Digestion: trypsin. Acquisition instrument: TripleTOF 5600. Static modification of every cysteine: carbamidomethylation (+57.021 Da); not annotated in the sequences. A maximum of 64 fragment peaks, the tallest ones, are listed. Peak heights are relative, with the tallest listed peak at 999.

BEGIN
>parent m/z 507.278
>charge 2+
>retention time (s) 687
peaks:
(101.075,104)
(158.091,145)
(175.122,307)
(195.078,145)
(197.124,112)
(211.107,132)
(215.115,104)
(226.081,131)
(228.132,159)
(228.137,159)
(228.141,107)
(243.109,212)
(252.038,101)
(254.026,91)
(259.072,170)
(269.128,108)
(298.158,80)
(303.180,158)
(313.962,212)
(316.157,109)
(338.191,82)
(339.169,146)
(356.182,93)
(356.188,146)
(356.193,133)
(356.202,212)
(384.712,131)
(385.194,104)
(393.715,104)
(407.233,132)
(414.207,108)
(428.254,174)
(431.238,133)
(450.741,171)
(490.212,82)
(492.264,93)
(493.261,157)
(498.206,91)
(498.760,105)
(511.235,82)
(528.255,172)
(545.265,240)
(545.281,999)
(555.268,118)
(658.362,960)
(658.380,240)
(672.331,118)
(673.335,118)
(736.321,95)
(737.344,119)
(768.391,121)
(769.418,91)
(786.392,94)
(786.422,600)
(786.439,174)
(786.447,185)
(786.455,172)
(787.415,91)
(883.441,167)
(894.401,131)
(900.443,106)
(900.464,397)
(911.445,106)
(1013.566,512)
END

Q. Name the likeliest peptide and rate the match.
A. {"INQLNQQR": "99%"}

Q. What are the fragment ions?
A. 545.28 [y4], 658.36 [y5], 786.42 [y6], 900.46 [y7], 175.12 [y1], 243.11 [internal-NQ], 528.26 [y4-NH3], 450.74 [y7++], 883.44 [y7-NH3], 228.13 [b2], 228.14 [internal-LN], 303.18 [y2], 339.17 [b3-NH3], 158.09 [y1-NH3], 356.19 [b3], 431.24 [y3], 211.11 [b2-NH3], 414.21 [y3-NH3], 498.76 [prec-NH3++], 215.12 [internal-NQ-CO], 385.19 [y6-NH3++], 393.72 [y6++]

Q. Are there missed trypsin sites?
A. None were missed.